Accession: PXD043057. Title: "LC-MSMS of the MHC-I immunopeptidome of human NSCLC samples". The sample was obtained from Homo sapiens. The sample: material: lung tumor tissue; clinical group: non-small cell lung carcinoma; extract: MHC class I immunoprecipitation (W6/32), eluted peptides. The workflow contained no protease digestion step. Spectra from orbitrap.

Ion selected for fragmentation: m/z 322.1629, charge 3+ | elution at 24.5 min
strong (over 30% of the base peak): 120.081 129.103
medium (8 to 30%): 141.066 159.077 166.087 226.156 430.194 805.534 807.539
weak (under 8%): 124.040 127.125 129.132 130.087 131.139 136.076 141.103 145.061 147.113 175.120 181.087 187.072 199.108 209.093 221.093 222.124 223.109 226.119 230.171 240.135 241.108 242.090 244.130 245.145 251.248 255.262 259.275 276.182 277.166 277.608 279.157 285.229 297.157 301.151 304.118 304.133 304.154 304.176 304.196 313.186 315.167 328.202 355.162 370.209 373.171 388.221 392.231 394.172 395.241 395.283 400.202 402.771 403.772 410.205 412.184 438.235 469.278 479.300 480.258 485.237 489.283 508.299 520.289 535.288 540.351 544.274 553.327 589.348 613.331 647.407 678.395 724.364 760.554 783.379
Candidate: GEKDPKSGF, 99%
Monoisotopic mass: 963.4662 Da
Mass error: +0.7 ppm
Share of listed intensity explained: 41%
Bond coverage: 6 of 8
Observed mass: 963.467 Da
Peak assignments: 120.081: imm(F), 159.077: a2, 166.087: y1, 187.072: b2, 223.109: y2, 297.157: b3-H2O, 313.186: int. PKS, 315.167: b3, 355.162: int. EKD-H2O, 370.209: int. PKSG, 373.171: int. EKD, 400.202: b8^2, 412.184: b4-H2O, 430.194: b4, 438.235: y4, 469.278: int. KDPK, 535.288: y5, 724.364: b7-H2O